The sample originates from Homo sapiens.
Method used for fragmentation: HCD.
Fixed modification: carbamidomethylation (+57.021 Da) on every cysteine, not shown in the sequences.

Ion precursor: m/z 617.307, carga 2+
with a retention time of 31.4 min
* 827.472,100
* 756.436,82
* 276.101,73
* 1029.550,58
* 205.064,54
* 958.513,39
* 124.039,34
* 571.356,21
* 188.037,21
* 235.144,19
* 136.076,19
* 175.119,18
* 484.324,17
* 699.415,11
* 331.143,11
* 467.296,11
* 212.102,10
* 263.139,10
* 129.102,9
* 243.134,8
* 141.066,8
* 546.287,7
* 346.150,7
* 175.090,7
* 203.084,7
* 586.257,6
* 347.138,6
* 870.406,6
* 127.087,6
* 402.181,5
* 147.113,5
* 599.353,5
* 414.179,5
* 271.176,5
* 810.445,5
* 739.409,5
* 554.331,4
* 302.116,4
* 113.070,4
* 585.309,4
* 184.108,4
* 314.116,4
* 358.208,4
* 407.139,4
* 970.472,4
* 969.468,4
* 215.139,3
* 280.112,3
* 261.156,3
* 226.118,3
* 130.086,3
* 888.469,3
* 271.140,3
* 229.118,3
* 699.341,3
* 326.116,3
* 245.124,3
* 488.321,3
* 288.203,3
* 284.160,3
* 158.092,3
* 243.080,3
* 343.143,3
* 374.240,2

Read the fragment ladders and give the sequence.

A precursor at m/z 617.307 with charge 2+ means a neutral mass of 1232.599 Da.

y series | from C-terminus | start H2O + H+ (19.018):
y1 175.119: +156.101 = R
y2 288.203: +113.084 = L/I
y4 484.324: +196.121 = a gap that could be P + V
y5 571.356: +87.032 = S
y6 699.415: +128.059 = Q
y7 756.436: +57.021 = G
y8 827.472: +71.036 = A
y9 958.513: +131.041 = M
y10 1029.550: +71.037 = A
Interval from the last y ion to the full peptide (MH+): 204.06 = a gap that could be G + M(+15.99)

b series (read from the N-terminus; start 1.007, a proton):
b2 205.064: +204.057 = a gap that could be G + M(+15.99)
b3 276.101: +71.037 = A
b4 407.139: +131.038 = M

So far the sequence reads [gap 204.057]AMAGQS[gap 196.121]LR, with masses in place of the unread parts. L stands for leucine or isoleucine, which have the same mass.

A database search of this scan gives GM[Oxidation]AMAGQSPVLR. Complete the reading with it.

204.057: GM[Oxidation], 204.057 by calculation
196.121: PV, 196.121 by calculation
Its calculated mass is 1232.601 Da, and the precursor gives 1232.599.

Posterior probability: 99%
Matched peaks: 827.472 is y8, 756.436 is y7, 276.101 is b3, 1029.550 is y10, 205.064 is b2, 958.513 is y9, 571.356 is y5, 175.119 is y1, 484.324 is y4, 699.415 is y6, 331.143 is int(AMAG), 467.296 is y4-NH3, 212.102 is b3-CH4SO, 141.066 is b2-CH4SO, 175.090 is int(AM-CO), 203.084 is int(AM), 414.179 is b5-CH4SO, 271.176 is y2-NH3, 810.445 is y8-NH3, 739.409 is y7-NH3, 554.331 is y5-NH3, 585.309 is parent-CH4SO^2, 407.139 is b4, 288.203 is y2, 284.160 is int(SPV), 158.092 is y1-NH3, 343.143 is b4-CH4SO